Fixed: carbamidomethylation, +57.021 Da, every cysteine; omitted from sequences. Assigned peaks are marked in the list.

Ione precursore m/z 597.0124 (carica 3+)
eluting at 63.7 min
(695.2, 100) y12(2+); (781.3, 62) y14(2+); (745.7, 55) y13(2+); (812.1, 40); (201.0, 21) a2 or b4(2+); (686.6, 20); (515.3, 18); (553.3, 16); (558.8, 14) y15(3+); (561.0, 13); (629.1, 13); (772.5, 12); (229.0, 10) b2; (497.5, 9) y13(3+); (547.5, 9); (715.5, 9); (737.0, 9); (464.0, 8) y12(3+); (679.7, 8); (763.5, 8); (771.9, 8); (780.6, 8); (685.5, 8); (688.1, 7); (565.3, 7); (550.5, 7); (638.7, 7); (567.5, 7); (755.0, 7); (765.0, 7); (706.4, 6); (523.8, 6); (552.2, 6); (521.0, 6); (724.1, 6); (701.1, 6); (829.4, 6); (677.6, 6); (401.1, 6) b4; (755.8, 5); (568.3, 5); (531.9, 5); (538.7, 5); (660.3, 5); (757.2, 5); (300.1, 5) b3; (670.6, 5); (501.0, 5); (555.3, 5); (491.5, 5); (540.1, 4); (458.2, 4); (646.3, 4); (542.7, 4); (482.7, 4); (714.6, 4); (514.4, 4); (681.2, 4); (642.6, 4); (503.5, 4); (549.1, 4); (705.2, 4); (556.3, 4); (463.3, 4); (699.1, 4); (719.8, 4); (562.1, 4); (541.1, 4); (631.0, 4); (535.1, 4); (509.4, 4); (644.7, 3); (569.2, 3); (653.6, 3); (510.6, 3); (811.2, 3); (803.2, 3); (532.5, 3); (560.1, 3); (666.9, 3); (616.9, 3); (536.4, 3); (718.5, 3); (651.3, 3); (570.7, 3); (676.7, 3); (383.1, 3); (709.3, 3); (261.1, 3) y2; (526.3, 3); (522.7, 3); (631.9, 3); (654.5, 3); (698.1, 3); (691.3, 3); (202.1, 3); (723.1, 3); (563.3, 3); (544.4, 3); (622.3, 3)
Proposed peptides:
1. DLATPISKFKEAVKKN - 99%
Modified residues: none
Monoisotopic mass: 1788.0145 Da
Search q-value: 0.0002
Protein's organism: Schizosaccharomyces pombe
Neutral mass: 1788.015 Da

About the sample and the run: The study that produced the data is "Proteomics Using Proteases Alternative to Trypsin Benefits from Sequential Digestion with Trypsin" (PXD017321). Organism: Schizosaccharomyces pombe OY26. The sample: strain: oy26; material: whole cell lysate; extract: in-gel digest with AspN. Digestion: Asp-N. Peptides were fragmented with CID and the spectra were recorded on LTQ Orbitrap Elite. The fragment scans are low resolution (about ±0.5 m/z).